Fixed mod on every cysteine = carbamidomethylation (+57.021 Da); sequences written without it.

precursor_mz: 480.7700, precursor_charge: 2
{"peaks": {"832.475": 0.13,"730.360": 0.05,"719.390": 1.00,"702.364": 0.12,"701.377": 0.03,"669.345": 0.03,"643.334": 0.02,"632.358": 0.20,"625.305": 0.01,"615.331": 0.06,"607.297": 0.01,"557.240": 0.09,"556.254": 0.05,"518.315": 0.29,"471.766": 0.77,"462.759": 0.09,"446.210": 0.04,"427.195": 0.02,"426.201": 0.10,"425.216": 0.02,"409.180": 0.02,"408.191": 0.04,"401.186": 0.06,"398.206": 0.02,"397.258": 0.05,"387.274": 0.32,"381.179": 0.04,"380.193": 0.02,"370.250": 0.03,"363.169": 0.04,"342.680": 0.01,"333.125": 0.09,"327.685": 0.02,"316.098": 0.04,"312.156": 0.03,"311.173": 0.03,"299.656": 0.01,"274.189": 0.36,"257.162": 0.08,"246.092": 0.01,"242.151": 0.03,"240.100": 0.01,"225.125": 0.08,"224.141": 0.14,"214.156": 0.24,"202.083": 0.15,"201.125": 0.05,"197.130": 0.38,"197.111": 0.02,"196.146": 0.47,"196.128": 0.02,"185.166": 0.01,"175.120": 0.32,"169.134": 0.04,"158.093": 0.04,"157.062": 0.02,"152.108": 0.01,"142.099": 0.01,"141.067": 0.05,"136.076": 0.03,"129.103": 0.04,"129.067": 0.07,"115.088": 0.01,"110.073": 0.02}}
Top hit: QLSNMIVR (99%)
PTMs: none
Formula: C40H73N13O12S
Theoretical neutral mass: 959.5222 Da
Taxon: Homo sapiens
Observed mass: 959.525 Da
Residues the ladder does not order: none
Fragment ions:
175.120	y1 +R
274.189	y2 +V
387.274	y3 +I
518.315	y4 +M
632.358	y5 +N
719.390	y6 +S
832.475	y7 +L
242.151	b2 +QL
158.093	y1-NH3
257.162	y2-NH3
370.250	y3-NH3
615.331	y5-NH3
701.377	y6-H2O
702.364	y6-NH3
224.141	b2-H2O
225.125	b2-NH3
311.173	b3-H2O
312.156	b3-NH3
425.216	b4-H2O
426.201	b4-NH3
556.254	b5-H2O
557.240	b5-NH3
669.345	b6-H2O
214.156	a2
471.766	precursor-H2O^2
201.125	int(LS)
202.083	int(SN)
246.092	int(NM)
333.125	int(SNM)
446.210	int(LSNM)

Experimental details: Organism: Homo sapiens. MS/MS fragmentation: HCD.